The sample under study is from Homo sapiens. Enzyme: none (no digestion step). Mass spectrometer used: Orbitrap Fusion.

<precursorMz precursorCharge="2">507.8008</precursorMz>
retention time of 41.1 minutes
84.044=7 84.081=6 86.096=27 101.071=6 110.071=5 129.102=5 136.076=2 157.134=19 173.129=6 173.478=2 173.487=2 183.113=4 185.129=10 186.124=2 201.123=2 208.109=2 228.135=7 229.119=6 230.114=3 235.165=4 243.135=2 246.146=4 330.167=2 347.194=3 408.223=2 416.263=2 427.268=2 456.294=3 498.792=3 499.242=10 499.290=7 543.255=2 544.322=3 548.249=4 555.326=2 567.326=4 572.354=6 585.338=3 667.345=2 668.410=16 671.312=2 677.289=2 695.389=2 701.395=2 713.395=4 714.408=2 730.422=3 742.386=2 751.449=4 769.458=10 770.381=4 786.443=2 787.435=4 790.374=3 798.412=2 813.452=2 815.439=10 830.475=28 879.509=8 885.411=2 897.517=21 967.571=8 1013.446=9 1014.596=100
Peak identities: y2 +QV 246.146 | y3 +T 347.194 | y9 830.475 | b2 +AL 185.129 | b7 555.326 | b8 +I 668.410 | b9 +T 769.458 | b10 +Q 897.517 | y2-H2O 228.135 | y2-NH3 229.119 | y3-NH3 330.167 | y9-NH3 813.452 | b9-H2O 751.449 | b10-H2O 879.509 | a2 157.134 | precursor-H2O 2+ 498.792 | precursor-NH3 2+ 499.290 | precursor 1014.596 | Q-NH3 immonium 84.044 | K-NH3 immonium 84.081 | L/I immonium 86.096 | Q immonium 101.071
Peptide candidates:
1) ALGKAGGITQV	almost certain, 99%
Modified residues: none; Molecular formula: C44H79N13O14; Monoisotopic mass: 1013.5869 Da; Precursor error: +0.1 ppm; Explained intensity: 68%; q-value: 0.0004; From protein: Protein capicua homolog (CIC, Q96RK0); Organism: Homo sapiens; Observed mass: 1013.587 Da; Residues the ladder does not order: A1-L2, G3-G7
Looks chimeric with: SLNEGVRQL, 2+, precursor 508.28. Ions: b2 201.123 | y3 416.263 | y5 572.354 | y6 701.395 | y7 815.439